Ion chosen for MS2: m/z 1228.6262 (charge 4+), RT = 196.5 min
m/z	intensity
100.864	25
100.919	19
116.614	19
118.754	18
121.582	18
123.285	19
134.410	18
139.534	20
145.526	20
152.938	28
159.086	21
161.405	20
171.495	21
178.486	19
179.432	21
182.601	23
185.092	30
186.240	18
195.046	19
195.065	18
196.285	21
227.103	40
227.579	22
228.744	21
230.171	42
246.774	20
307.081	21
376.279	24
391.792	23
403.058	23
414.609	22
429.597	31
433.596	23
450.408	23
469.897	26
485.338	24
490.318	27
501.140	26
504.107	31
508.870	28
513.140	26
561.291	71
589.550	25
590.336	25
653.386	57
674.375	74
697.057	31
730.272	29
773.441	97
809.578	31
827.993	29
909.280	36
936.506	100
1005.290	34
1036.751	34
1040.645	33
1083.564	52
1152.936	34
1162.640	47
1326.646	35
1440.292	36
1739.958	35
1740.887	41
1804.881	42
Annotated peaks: 376.28 is y1 +K(tmt), 490.32 is y3 +GG, 653.39 is y4 +Y, 561.29 is b3 +(tmt)-EMA, 674.38 is b4 +L, 773.44 is b5 +V, 936.51 is b6 +Y, 1083.56 is b7 +F, 230.17 is intact tag
Shortlist:
#1 (tmt)-EMALVYFPSPEIDIDRPAMYPFTPEVQPEASPSPLNYGGK(tmt), 0.60
#2 none of these, 0.40

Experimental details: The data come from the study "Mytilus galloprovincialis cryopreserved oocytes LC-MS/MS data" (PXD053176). Material from Mytilus galloprovincialis was analysed. The sample: material: oocytes; multiplexed conditions: seawater control, DMSO 1.5 M, ethylene glycol 1.5 M, each cryoprotectant with flash freezing or monitored slow freezing; fraction: 6. Digested with trypsin. Instrument | LTQ Orbitrap Elite.